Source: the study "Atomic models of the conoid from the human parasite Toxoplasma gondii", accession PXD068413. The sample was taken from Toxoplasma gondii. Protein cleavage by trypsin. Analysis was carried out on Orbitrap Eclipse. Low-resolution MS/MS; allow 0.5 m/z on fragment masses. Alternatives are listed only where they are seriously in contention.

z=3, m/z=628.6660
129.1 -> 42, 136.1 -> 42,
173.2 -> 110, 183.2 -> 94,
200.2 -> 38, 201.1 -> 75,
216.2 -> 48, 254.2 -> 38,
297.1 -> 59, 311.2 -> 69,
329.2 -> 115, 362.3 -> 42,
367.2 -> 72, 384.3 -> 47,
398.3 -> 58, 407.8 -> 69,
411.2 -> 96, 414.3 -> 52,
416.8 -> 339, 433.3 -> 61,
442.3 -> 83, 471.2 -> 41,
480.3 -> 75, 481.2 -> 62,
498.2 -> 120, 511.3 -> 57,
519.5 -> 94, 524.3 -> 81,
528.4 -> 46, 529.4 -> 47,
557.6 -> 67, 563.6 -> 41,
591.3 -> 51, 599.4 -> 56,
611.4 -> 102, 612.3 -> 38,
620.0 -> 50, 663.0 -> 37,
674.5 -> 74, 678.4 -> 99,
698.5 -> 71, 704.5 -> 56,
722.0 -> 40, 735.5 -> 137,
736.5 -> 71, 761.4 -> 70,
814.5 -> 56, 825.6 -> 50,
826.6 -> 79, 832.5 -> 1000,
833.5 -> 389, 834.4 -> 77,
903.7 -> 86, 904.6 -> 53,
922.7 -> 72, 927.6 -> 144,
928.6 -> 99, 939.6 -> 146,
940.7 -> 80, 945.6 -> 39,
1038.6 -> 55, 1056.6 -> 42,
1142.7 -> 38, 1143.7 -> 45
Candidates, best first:
#1 ISAGISPAQNLPGSSAAGASK, 99%
Elemental formula: C79H134N24O29 | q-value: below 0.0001 | From protein: Uncharacterized protein (TGME49_225690, S8G5U5) | Protein's organism: Toxoplasma gondii | Neutral mass: 1882.976 Da
Assigned peaks:
129.1 -> 42 (none), 136.1 -> 42 (none),
173.2 -> 110 (a2), 183.2 -> 94 (b2-H2O),
200.2 -> 38 (none), 201.1 -> 75 (none),
216.2 -> 48 (y2-H2O), 254.2 -> 38 (b3-H2O),
297.1 -> 59 (none), 311.2 -> 69 (none),
329.2 -> 115 (b4), 362.3 -> 42 (y4),
367.2 -> 72 (none), 384.3 -> 47 (none),
398.3 -> 58 (none), 407.8 -> 69 (none),
411.2 -> 96 (none), 414.3 -> 52 (none),
416.8 -> 339 (y10++), 433.3 -> 61 (y5),
442.3 -> 83 (b5), 471.2 -> 41 (none),
480.3 -> 75 (none), 481.2 -> 62 (none),
498.2 -> 120 (none), 511.3 -> 57 (b6-H2O),
519.5 -> 94 (none), 524.3 -> 81 (none),
528.4 -> 46 (none), 529.4 -> 47 (b6),
557.6 -> 67 (none), 563.6 -> 41 (none),
591.3 -> 51 (y7), 599.4 -> 56 (none),
611.4 -> 102 (none), 612.3 -> 38 (none),
620.0 -> 50 (none), 663.0 -> 37 (none),
674.5 -> 74 (none), 678.4 -> 99 (y8),
698.5 -> 71 (none), 704.5 -> 56 (none),
722.0 -> 40 (y16++), 735.5 -> 137 (y9),
736.5 -> 71 (y9 M+1), 761.4 -> 70 (none),
814.5 -> 56 (y10-H2O), 825.6 -> 50 (b9),
826.6 -> 79 (none), 832.5 -> 1000 (y10),
833.5 -> 389 (y10 M+1), 834.4 -> 77 (none),
903.7 -> 86 (none), 904.6 -> 53 (none),
922.7 -> 72 (none), 927.6 -> 144 (y11-H2O),
928.6 -> 99 (y11-H2O M+1), 939.6 -> 146 (b10),
940.7 -> 80 (b10 M+1), 945.6 -> 39 (y11),
1038.6 -> 55 (none), 1056.6 -> 42 (none),
1142.7 -> 38 (none), 1143.7 -> 45 (none)